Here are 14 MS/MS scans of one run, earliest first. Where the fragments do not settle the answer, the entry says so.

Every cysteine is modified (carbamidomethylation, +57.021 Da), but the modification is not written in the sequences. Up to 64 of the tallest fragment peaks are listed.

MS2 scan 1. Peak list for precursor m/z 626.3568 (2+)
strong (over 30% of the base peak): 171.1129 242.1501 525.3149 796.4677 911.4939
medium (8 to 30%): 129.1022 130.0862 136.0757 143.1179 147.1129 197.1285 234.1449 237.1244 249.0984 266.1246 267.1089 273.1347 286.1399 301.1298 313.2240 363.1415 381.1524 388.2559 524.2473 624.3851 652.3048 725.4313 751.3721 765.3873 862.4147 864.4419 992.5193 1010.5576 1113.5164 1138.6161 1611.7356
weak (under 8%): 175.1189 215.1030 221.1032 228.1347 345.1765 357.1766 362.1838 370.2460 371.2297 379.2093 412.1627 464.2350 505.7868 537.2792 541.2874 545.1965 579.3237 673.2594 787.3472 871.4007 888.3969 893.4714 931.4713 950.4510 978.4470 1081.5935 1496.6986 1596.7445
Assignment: LGAVDATVHQLK 99%
PTMs: none; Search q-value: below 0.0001
Fragment assignments: 129.1022 [y1-H2O], 130.0862 [y1-NH3], 143.1179 [a2], 147.1129 [y1], 171.1129 [b2], 215.1030 [int VD], 228.1347 [int GAV], 242.1501 [b3], 266.1246 [int HQ], 286.1399 [int AVD], 357.1766 [int AVDA], 370.2460 [y3-H2O], 371.2297 [y3-NH3], 379.2093 [int HQL], 388.2559 [y3], 505.7868 [y9++], 525.3149 [y4], 624.3851 [y5], 725.4313 [y6], 796.4677 [y7], 911.4939 [y8], 992.5193 [b10], 1010.5576 [y9], 1081.5935 [y10], 1138.6161 [y11]

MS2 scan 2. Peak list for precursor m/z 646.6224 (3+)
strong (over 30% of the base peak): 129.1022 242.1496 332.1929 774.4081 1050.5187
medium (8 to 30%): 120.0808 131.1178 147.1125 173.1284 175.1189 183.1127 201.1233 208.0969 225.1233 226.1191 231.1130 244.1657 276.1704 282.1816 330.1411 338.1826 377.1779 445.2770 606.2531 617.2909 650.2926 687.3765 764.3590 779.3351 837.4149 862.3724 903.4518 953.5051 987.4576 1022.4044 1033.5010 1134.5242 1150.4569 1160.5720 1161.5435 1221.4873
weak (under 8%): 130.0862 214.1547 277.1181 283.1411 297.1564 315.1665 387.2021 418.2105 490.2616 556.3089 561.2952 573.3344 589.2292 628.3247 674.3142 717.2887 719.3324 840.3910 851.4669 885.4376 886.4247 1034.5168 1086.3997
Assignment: VTVAGPQAQCM[Oxidation]ECLSDR 90%
PTMs: oxidation on M11; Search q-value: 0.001
Fragment assignments: 173.1284 [a2], 175.1189 [y1], 183.1127 [b2-H2O], 201.1233 [b2], 282.1816 [b3-H2O], 377.1779 [y3], 490.2616 [y4], 650.2926 [y5], 779.3351 [y6], 862.3724 [y7-CH4SO], 1022.4044 [y8-CH4SO], 1086.3997 [y8], 1150.4569 [y9-CH4SO]
Probable second peptide in the scan: IQFESNQIGQK [z=2] - 147.1125 [y1], 242.1496 [b2], 332.1929 [y3], 445.2770 [y4], 573.3344 [y5], 687.3765 [y6], 719.3324 [b6], 774.4081 [y7], 903.4518 [y8], 1050.5187 [y9]

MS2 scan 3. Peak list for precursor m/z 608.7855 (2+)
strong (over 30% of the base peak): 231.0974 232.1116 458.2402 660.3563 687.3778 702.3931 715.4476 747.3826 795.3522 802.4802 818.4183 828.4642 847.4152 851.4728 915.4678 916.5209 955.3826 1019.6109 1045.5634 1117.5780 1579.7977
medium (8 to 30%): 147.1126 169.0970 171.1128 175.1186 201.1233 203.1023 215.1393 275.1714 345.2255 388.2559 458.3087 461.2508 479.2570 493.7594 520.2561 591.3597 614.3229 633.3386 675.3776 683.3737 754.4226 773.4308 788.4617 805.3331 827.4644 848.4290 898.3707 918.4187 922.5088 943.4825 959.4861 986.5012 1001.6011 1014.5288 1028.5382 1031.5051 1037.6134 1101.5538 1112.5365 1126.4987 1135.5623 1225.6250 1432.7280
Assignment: IDMENPVQDR 60%; or anything else 40%
Fragment assignments: 175.1186 [y1], 201.1233 [a2], 614.3229 [y5]
Probable second peptide in the scan: AVENSGTVIGLR [z=2] - 171.1128 [b2], 345.2255 [y3], 458.3087 [y4], 715.4476 [y7], 802.4802 [y8], 916.5209 [y9], 1045.5634 [y10]

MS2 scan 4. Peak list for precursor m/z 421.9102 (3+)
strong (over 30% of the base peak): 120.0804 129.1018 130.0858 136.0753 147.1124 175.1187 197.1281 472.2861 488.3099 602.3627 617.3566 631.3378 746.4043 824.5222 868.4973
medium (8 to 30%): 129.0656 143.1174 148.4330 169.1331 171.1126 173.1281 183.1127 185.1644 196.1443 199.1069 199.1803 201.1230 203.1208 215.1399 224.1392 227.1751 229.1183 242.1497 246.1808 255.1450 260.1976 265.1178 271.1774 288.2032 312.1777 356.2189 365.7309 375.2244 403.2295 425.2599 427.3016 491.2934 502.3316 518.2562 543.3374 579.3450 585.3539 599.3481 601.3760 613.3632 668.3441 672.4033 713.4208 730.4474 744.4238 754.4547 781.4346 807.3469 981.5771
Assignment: LQQLLNELHR 90%
PTMs: none; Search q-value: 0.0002
Fragment assignments: 175.1187 [y1], 224.1392 [b2-H2O], 242.1497 [b2], 312.1777 [y2], 425.2599 [y3], 579.3450 [b5-NH3], 668.3441 [y5], 781.4346 [y6]

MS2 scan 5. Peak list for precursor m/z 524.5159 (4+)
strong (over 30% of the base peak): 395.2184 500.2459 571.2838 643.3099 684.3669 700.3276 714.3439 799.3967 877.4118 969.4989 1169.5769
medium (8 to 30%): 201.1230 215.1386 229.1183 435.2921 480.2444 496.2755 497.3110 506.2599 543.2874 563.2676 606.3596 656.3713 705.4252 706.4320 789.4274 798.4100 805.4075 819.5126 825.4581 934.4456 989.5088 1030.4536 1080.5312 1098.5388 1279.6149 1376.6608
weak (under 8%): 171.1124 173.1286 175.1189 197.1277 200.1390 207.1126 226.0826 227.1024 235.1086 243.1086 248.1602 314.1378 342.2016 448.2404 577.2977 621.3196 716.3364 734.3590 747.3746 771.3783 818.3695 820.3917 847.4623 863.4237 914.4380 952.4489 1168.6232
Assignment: DRVEAINQAEGIVHDTEAK 99%
PTMs: none; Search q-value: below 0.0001
Fragment assignments: 171.1124 [int GI], 200.1390 [y2-H2O], 201.1230 [y2-NH3], 229.1183 [int VE], 243.1086 [int NQ], 448.2404 [y4], 500.2459 [b4], 543.2874 [a5], 563.2676 [y5], 571.2838 [b5], 656.3713 [a6], 684.3669 [b6], 700.3276 [y6], 798.4100 [b7], 799.3967 [y7], 969.4989 [y9], 1080.5312 [y10-H2O], 1098.5388 [y10], 1169.5769 [y11]

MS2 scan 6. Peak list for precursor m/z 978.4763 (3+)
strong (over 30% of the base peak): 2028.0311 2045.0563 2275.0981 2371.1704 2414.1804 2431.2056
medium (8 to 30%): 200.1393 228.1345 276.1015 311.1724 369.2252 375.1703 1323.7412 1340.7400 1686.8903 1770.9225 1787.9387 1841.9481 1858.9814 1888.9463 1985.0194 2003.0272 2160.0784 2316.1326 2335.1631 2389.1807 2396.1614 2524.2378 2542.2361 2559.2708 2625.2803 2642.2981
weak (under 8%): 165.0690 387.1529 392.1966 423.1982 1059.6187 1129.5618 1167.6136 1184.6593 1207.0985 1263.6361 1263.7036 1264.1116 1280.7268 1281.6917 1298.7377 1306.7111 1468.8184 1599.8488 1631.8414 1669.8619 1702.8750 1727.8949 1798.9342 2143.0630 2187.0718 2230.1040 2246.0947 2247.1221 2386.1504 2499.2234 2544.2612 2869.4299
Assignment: NLM[Oxidation]QPSSDWATSMQPPSPPRPSRPPR 99%
PTMs: oxidation on M3; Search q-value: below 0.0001
Fragment assignments: 200.1393 [a2], 228.1345 [b2], 276.1015 [int M[Oxidation]Q], 311.1724 [b3-CH4SO], 369.2252 [y3], 375.1703 [b3], 387.1529 [int PSSD], 1059.6187 [y9], 1207.0985 [y22-H2O++], 1323.7412 [y12-NH3], 1468.8184 [y13], 1599.8488 [y14], 1669.8619 [y15-NH3], 1686.8903 [y15], 1770.9225 [y16-NH3], 1787.9387 [y16], 1841.9481 [y17-NH3], 1858.9814 [y17], 2028.0311 [y18-NH3], 2045.0563 [y18], 2143.0630 [y19-NH3], 2160.0784 [y19], 2230.1040 [y20-NH3], 2247.1221 [y20], 2316.1326 [y21-H2O], 2414.1804 [y22-NH3], 2431.2056 [y22], 2542.2361 [y23-NH3], 2559.2708 [y23], 2642.2981 [y24-CH4SO]

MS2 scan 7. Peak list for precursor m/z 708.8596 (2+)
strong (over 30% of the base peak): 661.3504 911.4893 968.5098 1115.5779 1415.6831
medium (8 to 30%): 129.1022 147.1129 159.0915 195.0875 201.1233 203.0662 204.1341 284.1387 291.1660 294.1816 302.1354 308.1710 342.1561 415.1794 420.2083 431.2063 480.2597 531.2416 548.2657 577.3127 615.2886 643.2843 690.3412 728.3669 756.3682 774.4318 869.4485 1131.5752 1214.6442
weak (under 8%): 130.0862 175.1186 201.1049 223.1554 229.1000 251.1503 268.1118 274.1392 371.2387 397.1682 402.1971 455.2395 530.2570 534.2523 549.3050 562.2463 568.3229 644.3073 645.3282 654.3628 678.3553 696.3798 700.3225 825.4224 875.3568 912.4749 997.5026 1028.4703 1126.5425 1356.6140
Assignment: SDVFGHILQESGK 99%
PTMs: none; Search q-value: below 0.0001
Fragment assignments: 129.1022 [y1-H2O], 130.0862 [y1-NH3], 147.1129 [y1], 195.0875 [int GH], 203.0662 [b2], 204.1341 [y2], 223.1554 [int HI-CO], 251.1503 [int HI], 274.1392 [a3], 291.1660 [y3], 302.1354 [b3], 308.1710 [int GHI], 342.1561 [int FGH], 402.1971 [y4-H2O], 420.2083 [y4], 455.2395 [int FGHI], 530.2570 [y5-H2O], 531.2416 [y5-NH3], 548.2657 [y5], 615.2886 [a6], 643.2843 [b6], 661.3504 [y6], 728.3669 [a7], 756.3682 [b7], 774.4318 [y7], 869.4485 [b8], 911.4893 [y8], 968.5098 [y9], 997.5026 [b9], 1115.5779 [y10], 1126.5425 [b10], 1214.6442 [y11]

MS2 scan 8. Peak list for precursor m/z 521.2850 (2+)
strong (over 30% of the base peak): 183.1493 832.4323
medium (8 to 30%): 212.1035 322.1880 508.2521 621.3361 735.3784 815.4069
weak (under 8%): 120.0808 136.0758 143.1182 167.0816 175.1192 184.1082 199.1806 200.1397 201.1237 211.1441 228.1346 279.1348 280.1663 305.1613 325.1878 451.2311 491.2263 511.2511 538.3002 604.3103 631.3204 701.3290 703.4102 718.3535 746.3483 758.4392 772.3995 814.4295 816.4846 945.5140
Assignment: DIYVYIGAK 55%; or anything else 45%
Fragment assignments: 136.0758 [imm Y], 200.1397 [y2-H2O], 201.1237 [a2]

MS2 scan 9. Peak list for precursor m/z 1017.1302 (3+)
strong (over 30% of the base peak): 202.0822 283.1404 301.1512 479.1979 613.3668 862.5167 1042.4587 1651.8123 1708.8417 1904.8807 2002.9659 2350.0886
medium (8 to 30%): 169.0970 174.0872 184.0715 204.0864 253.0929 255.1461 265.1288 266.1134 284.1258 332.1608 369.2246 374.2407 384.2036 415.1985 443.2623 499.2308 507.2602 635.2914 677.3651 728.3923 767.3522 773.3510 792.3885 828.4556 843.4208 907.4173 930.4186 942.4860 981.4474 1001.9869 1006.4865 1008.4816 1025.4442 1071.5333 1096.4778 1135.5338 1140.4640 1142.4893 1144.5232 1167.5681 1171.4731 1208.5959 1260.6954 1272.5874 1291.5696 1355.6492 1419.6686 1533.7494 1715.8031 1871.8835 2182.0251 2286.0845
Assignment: NSVFSTPAYM[Oxidation]YGPAQFHEVDDGIGGM[Oxidation]VK 90%
PTMs: oxidation on M10 and oxidation on M26; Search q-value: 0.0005
Fragment assignments: 174.0872 [a2], 184.0715 [b2-H2O], 202.0822 [b2], 283.1404 [b3-H2O], 284.1258 [b3-NH3], 301.1512 [b3], 332.1608 [int PAY], 443.2623 [y5-CH4SO], 479.1979 [int PAYM[Oxidation]], 507.2602 [y5], 613.3668 [y7-CH4SO], 677.3651 [y7], 728.3923 [y8-CH4SO], 792.3885 [y8], 843.4208 [y9-CH4SO], 907.4173 [y9], 942.4860 [y10-CH4SO], 1006.4865 [y10], 1071.5333 [y11-CH4SO], 1096.4778 [b10-H2O], 1135.5338 [y11], 1208.5959 [y12-CH4SO], 1272.5874 [y12], 1291.5696 [b24-H2O++], 1419.6686 [y13], 1651.8123 [y16-CH4SO], 1715.8031 [y16], 1871.8835 [y18-CH4SO], 2350.0886 [y22-CH4SO]

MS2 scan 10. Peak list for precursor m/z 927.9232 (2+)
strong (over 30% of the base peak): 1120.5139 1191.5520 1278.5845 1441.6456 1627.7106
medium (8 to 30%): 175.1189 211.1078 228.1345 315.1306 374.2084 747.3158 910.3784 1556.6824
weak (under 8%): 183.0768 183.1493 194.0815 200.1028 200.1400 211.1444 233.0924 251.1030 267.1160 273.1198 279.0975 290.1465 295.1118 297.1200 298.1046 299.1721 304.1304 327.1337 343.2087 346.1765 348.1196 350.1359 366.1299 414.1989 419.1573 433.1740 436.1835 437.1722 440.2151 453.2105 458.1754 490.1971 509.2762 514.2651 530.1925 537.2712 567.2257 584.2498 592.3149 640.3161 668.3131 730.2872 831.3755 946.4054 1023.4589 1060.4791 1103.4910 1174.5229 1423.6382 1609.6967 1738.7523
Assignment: VQADYSAPLYYMYDR 99%
PTMs: none; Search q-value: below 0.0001
Fragment assignments: 175.1189 [y1], 183.1493 [int PL-CO], 200.1028 [int QA], 200.1400 [a2], 211.1078 [b2-NH3], 211.1444 [int PL], 228.1345 [b2], 233.0924 [int YS-H2O], 251.1030 [int YS], 267.1160 [int YM-CO], 273.1198 [y2-NH3], 279.0975 [int DY], 290.1465 [y2], 295.1118 [int YM], 299.1721 [b3], 315.1306 [int QAD], 327.1337 [int YY], 348.1196 [int DYS-H2O], 350.1359 [int ADY], 366.1299 [int DYS], 374.2084 [int PLY], 414.1989 [b4], 436.1835 [y3-NH3], 440.2151 [int LYY], 453.2105 [y3], 458.1754 [int YYM], 537.2712 [int PLYY], 567.2257 [y4-NH3], 584.2498 [y4], 668.3131 [int PLYYM], 730.2872 [y5-NH3], 747.3158 [y5], 831.3755 [int PLYYMY], 910.3784 [y6], 1023.4589 [y7], 1103.4910 [y8-NH3], 1120.5139 [y8], 1174.5229 [y9-NH3], 1191.5520 [y9], 1278.5845 [y10], 1423.6382 [y11-H2O], 1441.6456 [y11], 1556.6824 [y12], 1609.6967 [y13-H2O], 1627.7106 [y13], 1738.7523 [y14-NH3]

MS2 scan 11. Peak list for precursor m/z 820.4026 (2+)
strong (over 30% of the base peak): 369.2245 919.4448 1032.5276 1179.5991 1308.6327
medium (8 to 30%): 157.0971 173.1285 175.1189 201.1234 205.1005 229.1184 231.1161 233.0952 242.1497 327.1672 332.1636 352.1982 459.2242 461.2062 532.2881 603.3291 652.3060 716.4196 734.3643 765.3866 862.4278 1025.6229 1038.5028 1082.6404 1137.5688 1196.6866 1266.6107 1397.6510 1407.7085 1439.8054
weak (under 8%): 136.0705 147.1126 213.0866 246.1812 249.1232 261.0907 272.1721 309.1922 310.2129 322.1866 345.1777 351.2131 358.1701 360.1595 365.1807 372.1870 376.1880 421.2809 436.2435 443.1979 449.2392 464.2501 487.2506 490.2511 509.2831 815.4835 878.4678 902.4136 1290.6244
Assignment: TMVEFLGQMAYPPR 99%
PTMs: none; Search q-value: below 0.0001
Fragment assignments: 175.1189 [y1], 201.1234 [int VE-CO], 205.1005 [a2], 229.1184 [int VE], 231.1161 [int MV], 233.0952 [b2], 272.1721 [y2], 332.1636 [b3], 351.2131 [y3-H2O], 352.1982 [y3-NH3], 360.1595 [int MVE], 369.2245 [y3], 376.1880 [int VEF], 443.1979 [b4-H2O], 461.2062 [b4], 532.2881 [y4], 603.3291 [y5], 734.3643 [y6], 862.4278 [y7], 902.4136 [y8-NH3], 919.4448 [y8], 1032.5276 [y9], 1179.5991 [y10], 1290.6244 [y11-H2O], 1308.6327 [y11], 1407.7085 [y12]

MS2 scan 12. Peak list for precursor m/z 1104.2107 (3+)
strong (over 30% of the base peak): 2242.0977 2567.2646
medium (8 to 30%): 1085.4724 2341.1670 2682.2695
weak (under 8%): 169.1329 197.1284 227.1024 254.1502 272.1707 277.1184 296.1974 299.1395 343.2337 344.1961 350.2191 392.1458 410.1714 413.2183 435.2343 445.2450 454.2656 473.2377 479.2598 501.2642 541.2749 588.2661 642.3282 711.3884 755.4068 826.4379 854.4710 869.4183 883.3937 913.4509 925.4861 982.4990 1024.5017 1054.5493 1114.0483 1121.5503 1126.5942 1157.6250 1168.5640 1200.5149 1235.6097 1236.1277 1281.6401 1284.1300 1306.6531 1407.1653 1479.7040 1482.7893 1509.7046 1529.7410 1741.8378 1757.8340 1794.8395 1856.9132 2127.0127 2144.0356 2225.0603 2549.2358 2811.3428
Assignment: GVPVFEDPEVPPPRPTSPVLDMASMTEYPR 99%
PTMs: none; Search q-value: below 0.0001
Fragment assignments: 169.1329 [int VP-CO], 197.1284 [int VP], 227.1024 [int PE], 254.1502 [b3], 272.1707 [y2], 277.1184 [int FE], 296.1974 [int VPV], 344.1961 [int PVF], 392.1458 [int FED], 435.2343 [y3], 473.2377 [int PVFE], 588.2661 [int PVFED], 883.3937 [y7], 1024.5017 [y18++], 1085.4724 [y9], 1121.5503 [y20++], 1200.5149 [y10], 1235.6097 [y22++], 1284.1300 [y23++], 1479.7040 [y26++], 1509.7046 [y13], 1794.8395 [y16], 2127.0127 [y19-H2O], 2225.0603 [y20-NH3], 2242.0977 [y20], 2341.1670 [y21], 2549.2358 [y23-H2O], 2567.2646 [y23], 2682.2695 [y24], 2811.3428 [y25]

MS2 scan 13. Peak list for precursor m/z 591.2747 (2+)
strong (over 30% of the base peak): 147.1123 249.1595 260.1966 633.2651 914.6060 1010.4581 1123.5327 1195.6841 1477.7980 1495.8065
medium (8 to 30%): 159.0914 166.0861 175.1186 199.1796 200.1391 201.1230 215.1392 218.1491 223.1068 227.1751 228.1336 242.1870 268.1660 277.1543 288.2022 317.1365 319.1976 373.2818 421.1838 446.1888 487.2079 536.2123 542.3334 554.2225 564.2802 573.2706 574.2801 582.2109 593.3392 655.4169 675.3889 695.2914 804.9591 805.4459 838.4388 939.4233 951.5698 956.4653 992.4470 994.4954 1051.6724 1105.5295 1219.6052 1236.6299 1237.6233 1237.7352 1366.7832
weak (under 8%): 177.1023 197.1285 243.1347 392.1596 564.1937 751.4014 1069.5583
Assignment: no confident match
Seems to contain ions of: YLEEGEHPFLALLLK [z=3] - 147.1123 [y1], 260.1966 [y2], 277.1543 [b2], 373.2818 [y3], 914.6060 [y8], 1051.6724 [y9], 1237.7352 [y11], 1495.8065 [y13]

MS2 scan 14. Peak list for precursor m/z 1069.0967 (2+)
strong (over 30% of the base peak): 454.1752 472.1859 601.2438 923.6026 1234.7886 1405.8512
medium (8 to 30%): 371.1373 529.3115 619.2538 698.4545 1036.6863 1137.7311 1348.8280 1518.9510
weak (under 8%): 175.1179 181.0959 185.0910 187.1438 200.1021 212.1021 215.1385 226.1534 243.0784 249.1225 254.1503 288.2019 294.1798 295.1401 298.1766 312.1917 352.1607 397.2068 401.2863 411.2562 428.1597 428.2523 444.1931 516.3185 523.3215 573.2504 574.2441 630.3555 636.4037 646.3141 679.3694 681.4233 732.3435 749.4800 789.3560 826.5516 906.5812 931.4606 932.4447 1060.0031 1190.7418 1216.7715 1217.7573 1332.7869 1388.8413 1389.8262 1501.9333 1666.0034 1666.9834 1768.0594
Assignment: [Gln->pyro-Glu]-QMQTFLGNPTIPKPSIILR 99%
PTMs: cyclisation to pyroglutamate on the N-terminus; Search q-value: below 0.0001
Fragment assignments: 175.1179 [y1], 185.0910 [int PS], 187.1438 [int TI-CO], 212.1021 [int NP], 215.1385 [int TI], 226.1534 [int PK], 243.0784 [b2], 249.1225 [int TF], 288.2019 [y2], 294.1798 [int PTI-H2O], 298.1766 [int PSI], 312.1917 [int PTI], 371.1373 [b3], 401.2863 [y3], 411.2562 [int PSII], 444.1931 [a4], 454.1752 [b4-H2O], 472.1859 [b4], 523.3215 [int PKPSI], 601.2438 [b5-H2O], 619.2538 [b5], 636.4037 [int PKPSII], 681.4233 [y6-NH3], 698.4545 [y6], 732.3435 [b6], 789.3560 [b7], 826.5516 [y7], 906.5812 [y8-NH3], 923.6026 [y8], 1036.6863 [y9], 1137.7311 [y10], 1216.7715 [y11-H2O], 1217.7573 [y11-NH3], 1234.7886 [y11], 1348.8280 [y12], 1405.8512 [y13], 1666.0034 [y15]

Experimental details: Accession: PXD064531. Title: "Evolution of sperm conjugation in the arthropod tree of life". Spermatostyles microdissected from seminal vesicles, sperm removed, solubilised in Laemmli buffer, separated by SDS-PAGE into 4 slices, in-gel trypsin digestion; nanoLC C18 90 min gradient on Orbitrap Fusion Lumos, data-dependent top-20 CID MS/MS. Recorded for this sample: organism: Cuerna striata; material: spermatostyles (pooled from several males); extract: SDS-PAGE gel slice, in-gel tryptic digest; fraction: gel slice 2. Cleavage enzyme: trypsin. The peptides were measured on Orbitrap Fusion Lumos.